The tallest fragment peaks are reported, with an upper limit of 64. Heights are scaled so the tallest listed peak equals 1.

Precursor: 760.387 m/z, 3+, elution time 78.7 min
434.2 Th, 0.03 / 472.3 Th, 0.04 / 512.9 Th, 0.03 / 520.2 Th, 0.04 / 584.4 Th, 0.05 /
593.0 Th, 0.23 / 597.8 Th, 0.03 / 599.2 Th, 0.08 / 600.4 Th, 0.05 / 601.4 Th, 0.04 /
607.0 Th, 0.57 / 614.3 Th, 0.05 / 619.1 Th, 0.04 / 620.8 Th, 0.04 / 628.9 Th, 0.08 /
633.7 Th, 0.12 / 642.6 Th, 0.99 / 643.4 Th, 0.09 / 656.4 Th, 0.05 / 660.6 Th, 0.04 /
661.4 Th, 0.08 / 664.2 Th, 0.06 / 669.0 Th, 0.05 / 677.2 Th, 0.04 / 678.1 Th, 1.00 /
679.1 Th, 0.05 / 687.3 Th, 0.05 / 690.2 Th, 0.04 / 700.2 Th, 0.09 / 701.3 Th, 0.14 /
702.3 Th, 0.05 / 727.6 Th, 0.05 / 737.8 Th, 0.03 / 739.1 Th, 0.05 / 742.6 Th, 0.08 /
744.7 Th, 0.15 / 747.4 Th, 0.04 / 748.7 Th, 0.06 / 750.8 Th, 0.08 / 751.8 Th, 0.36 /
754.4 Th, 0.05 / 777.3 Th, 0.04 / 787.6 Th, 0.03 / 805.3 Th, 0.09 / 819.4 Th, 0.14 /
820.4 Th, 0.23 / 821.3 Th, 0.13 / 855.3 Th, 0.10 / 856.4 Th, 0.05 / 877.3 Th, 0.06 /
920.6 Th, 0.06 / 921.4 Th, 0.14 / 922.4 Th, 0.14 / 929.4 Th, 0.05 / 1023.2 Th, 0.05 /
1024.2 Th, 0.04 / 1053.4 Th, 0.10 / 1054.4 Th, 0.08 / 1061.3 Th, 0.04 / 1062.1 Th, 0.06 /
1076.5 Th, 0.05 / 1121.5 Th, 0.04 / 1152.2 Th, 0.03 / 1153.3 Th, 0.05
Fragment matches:
| m/z | ion |
|---|---|
| 472.3 | y_3+ +HC[Carbamidomethyl]R |
| 690.2 | y_5+ +AF |
| 805.3 | y_6+ +D |
| 614.3 | b_4+ |
| 727.6 | b_5+ +L |
| 855.3 | b_6+ +Q |
| 1053.4 | b_17++ |
| 856.4 | b_6+ isotope |
Proposed sequence: [TMT6plex]-IIGTLQNSAEFADAFHC[Carbamidomethyl]R (very likely, 90%)
PTMs: a TMT 6/10/11-plex tag on the N-terminus and carbamidomethylation on C17
Formula: C97[13C]4H156N27[15N]O30S
Share of listed intensity explained: 7%
Backbone bonds with an ion: 7 of 17
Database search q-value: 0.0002
Protein match: Neprilysin (Mme, Q61391)
Residues: 719-736
Order not shown by the fragments: I1-T4, N7-A12, A14-F15, H16-C17

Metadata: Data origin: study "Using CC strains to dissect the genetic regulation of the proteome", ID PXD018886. Origin (species): Mus musculus. Proteins were cut into peptides with trypsin. Spectra from Orbitrap Fusion Lumos, fragmentation method CID. Expect fragment mass errors of up to 0.5 m/z.